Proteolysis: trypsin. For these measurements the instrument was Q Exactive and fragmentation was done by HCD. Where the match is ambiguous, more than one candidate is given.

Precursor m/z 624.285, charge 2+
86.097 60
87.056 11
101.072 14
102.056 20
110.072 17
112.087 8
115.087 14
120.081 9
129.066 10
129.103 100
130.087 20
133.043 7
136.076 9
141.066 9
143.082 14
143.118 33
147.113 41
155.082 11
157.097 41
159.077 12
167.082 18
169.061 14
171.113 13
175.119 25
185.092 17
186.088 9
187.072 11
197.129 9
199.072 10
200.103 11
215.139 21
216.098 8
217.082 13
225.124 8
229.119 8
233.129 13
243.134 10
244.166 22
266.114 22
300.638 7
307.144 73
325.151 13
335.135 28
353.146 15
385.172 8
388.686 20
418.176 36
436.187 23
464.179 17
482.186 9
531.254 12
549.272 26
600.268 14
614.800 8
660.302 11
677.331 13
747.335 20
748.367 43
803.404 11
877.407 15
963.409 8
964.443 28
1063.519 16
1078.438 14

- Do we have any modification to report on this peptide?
  Yes, it bears carbamidomethylation on C10.

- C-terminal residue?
  Lysine, K.

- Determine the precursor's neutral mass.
  (m/z − 1.00728) × 2 = 1246.555 Da.

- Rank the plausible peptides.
  EGPSEAQIEC[+57.0215]K (0.99)

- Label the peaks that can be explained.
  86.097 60 imm(L/I)
87.056 11 unassigned
101.072 14 imm(Q)
102.056 20 a1
110.072 17 unassigned
112.087 8 unassigned
115.087 14 unassigned
120.081 9 unassigned
129.066 10 unassigned
129.103 100 y1-H2O
130.087 20 y1-NH3
133.043 7 imm(C(cam))
136.076 9 unassigned
141.066 9 unassigned
143.082 14 unassigned
143.118 33 unassigned
147.113 41 y1
155.082 11 internal GP
157.097 41 internal PS-CO
159.077 12 a2
167.082 18 internal PS-H2O
169.061 14 b2-H2O
171.113 13 unassigned
175.119 25 unassigned
185.092 17 internal PS
186.088 9 unassigned
187.072 11 b2
197.129 9 unassigned
199.072 10 internal SE-H2O
200.103 11 internal AQ
215.139 21 internal IE-CO
216.098 8 unassigned
217.082 13 internal SE
225.124 8 internal IE-H2O
229.119 8 unassigned
233.129 13 unassigned
243.134 10 internal IE
244.166 22 unassigned
266.114 22 b3-H2O
300.638 7 unassigned
307.144 73 y2
325.151 13 unassigned
335.135 28 unassigned
353.146 15 b4-H2O
385.172 8 internal PSEA
388.686 20 unassigned
418.176 36 y3-H2O
436.187 23 y3
464.179 17 unassigned
482.186 9 b5-H2O
531.254 12 y9++
549.272 26 y4
600.268 14 unassigned
614.800 8 unassigned
660.302 11 y5-NH3
677.331 13 y5
747.335 20 unassigned
748.367 43 y6
803.404 11 unassigned
877.407 15 y7
963.409 8 unassigned
964.443 28 y8
1063.519 16 unassigned
1078.438 14 unassigned

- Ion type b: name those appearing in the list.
  b2.

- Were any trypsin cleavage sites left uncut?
  No missed sites.